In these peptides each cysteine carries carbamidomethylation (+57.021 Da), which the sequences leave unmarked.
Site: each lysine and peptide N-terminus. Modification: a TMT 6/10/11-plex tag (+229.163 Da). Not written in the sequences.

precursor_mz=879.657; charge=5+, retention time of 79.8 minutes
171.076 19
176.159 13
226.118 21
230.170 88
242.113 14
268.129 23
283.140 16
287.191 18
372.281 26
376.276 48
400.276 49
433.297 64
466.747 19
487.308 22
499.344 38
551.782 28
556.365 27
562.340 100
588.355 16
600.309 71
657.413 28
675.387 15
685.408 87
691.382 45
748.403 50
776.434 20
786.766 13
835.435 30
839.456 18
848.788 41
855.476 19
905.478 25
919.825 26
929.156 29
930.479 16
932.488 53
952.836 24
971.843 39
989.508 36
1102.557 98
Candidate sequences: none found

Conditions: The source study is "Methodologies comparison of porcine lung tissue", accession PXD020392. Sample origin: Sus scrofa domesticus. Conditions of this sample: material: lung tissue; tmt mix: control and hydrogen sulfide inhalation lung samples; fraction: fraction 4. The protease used was trypsin. Tandem mass spectra were obtained on Orbitrap Fusion Lumos by means of HCD fragmentation.